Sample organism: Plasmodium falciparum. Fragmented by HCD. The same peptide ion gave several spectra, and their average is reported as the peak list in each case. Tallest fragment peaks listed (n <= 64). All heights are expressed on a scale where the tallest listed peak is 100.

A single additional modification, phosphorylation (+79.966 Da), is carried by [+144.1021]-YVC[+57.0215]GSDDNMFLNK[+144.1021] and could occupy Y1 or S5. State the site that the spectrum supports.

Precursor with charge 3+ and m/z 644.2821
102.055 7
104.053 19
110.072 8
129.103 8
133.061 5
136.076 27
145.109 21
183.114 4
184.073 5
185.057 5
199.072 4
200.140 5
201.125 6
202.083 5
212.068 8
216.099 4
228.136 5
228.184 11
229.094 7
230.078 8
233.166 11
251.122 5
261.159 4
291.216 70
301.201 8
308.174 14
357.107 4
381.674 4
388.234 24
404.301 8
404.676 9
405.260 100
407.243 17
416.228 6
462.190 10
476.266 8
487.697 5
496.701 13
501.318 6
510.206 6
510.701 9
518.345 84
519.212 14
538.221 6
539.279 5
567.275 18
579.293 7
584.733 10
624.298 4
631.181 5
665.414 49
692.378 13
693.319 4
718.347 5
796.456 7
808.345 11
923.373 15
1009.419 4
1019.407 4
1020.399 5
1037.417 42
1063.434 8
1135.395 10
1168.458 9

S5 fits b1 at 308.174, b2 at 407.243 and b3 at 567.275; the alternative, Y1, fails to. S5 bears the modification, and the peptide is [+144.1021]-YVC[+57.0215]GS[+79.9663]DDNMFLNK[+144.1021].

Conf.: confident, 99%
Peaks accounted for: 291.22 (y1 +K[+144.1021]) | 405.26 (y2 +N) | 518.35 (y3 +L) | 665.41 (y4 +F) | 796.46 (y5 +M) | 308.17 (b1 +[+144.1021]-Y) | 407.24 (b2 +V) | 567.28 (b3 +C[+57.0215]) | 624.30 (b4 +G) | 1135.40 (b8) | 388.23 (y2-NH3) | 501.32 (y3-NH3) | 693.32 (b5-H3PO4) | 808.35 (b6-H3PO4) | 923.37 (b7-H3PO4) | 1037.42 (b8-H3PO4) | 1168.46 (b9-H3PO4) | 539.28 (a3) | 200.14 (internal LN-CO) | 202.08 (internal DN-CO) | 228.14 (internal LN) | 230.08 (internal DN) | 233.17 (internal FL-CO) | 261.16 (internal FL) | 104.05 (imm(M)) | 136.08 (imm(Y)) | 145.11 (whole tag)